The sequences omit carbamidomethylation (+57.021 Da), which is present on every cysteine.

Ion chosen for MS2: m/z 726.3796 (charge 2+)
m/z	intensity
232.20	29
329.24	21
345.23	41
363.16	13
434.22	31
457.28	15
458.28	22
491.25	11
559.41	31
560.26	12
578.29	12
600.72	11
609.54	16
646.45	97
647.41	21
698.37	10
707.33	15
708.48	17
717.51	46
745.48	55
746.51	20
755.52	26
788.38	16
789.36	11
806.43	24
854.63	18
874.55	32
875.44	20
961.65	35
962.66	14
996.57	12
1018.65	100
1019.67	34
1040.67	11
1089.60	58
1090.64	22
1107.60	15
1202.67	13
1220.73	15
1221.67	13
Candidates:
1. FSQAGSEVSTLLGR (high)
Elemental formula: C62H102N18O22 | Theoretical neutral mass: 1450.7416 Da | Precursor mass error: +2.1 ppm | Bonds covered: 11 of 13 | Source protein: ATP synthase subunit beta (atpD, U1F213) | Position in protein: 268-281 | Species: Cutibacterium granulosum | Observed mass: 1450.745 Da | Order not fixed by the main ion series: F1-S2, G13-R14
Identified fragments: {"y10": 1018.65, "y6": 646.45, "y11": 1089.60, "y7": 745.48, "precursor-18^2": 717.51, "y3": 345.23, "y9": 961.65, "y10 iso1": 1019.67, "y8": 874.55, "b4": 434.22, "y5": 559.41, "y2": 232.20, "b8": 806.43, "y11 iso1": 1090.64, "y4": 458.28, "y6 iso1": 647.41, "y7 iso1": 746.51, "y12^2": 609.54, "b8-18": 788.38, "b12": 1220.73, "b11": 1107.60, "b7": 707.33, "y9 iso1": 962.66, "b3": 363.16, "b12-18": 1202.67, "b12 iso1": 1221.67, "b6": 578.29, "b5": 491.25}

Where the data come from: The sample derives from Cutibacterium granulosum DSM 20700. The protease here was trypsin. Precursors were fragmented using CID; instrument: Orbitrap Fusion Lumos. Fragment m/z values are accurate only to about 0.5.